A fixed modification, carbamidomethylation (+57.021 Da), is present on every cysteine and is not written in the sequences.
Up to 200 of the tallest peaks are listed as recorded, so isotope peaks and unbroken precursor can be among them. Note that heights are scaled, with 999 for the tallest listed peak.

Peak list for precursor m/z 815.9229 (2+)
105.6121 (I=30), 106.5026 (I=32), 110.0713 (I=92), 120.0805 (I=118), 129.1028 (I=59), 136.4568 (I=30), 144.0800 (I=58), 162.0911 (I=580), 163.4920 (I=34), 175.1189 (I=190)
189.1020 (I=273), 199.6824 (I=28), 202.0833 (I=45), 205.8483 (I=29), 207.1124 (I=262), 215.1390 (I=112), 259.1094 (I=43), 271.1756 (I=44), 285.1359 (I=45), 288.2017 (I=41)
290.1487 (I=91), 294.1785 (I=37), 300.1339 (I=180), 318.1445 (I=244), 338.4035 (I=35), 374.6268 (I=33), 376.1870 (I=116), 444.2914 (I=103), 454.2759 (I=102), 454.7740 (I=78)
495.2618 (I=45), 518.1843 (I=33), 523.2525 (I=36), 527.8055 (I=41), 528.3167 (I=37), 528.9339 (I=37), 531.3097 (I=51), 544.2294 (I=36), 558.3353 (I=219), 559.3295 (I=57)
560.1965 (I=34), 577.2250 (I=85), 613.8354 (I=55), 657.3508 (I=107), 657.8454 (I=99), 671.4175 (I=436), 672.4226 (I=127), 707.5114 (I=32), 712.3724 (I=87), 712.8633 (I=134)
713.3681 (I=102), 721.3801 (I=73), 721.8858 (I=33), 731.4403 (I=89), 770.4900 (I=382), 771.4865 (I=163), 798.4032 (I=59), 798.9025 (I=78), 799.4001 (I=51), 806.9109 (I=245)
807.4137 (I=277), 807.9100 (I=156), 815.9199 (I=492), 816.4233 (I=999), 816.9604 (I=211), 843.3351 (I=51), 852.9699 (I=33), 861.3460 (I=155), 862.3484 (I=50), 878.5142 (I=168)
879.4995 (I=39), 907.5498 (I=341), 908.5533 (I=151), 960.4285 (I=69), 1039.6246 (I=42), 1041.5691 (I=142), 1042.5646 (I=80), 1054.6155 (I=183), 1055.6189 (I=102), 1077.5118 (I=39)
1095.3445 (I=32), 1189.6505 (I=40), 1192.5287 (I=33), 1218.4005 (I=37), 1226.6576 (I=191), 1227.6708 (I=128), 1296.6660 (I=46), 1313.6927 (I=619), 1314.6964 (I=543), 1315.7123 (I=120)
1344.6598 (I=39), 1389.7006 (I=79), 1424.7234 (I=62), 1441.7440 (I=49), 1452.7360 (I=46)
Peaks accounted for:
175.12 y1
288.20 y2
444.29 y4
558.34 y5
671.42 y6
770.49 y7
907.55 y8
454.28 y8(2+)
1054.62 y9
527.81 y9(2+)
1226.66 y11
613.84 y11(2+)
1313.69 y12
657.35 y12(2+)
1441.74 y13
721.38 y13(2+)
318.14 b2
577.23 b5
861.35 b7
960.43 b8
271.18 y2-NH3
1296.67 y12-NH3
1424.72 y13-NH3
712.37 y13-H2O(2+)
712.86 y13-NH3(2+)
300.13 b2-H2O
560.20 b5-NH3
843.34 b7-H2O
162.09 a1
290.15 a2
806.91 precursor-H2O(2+)
807.41 precursor-NH3(2+)
815.92 precursor(2+)
285.14 int. FH
110.07 immonium H
120.08 immonium F
454.77 y8(2+)+i
672.42 y6+i
713.37 y13-NH3(2+)+i
721.89 y13(2+)+i
771.49 y7+i
807.91 precursor-NH3(2+)+i
862.35 b7+i
908.55 y8+i
1055.62 y9+i
1227.67 y11+i
1314.70 y12+i
Sequence: [+42.0106]-FQSGDFHVINGVLR (99%)
Calculated monoisotopic mass: 1629.8263 Da
Bonds covered: 11 of 13
Residues whose order the peaks leave open: G4-D5, G11-V12

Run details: Species of origin: Homo sapiens. Protease for the digest: trypsin. Dissociation method: HCD.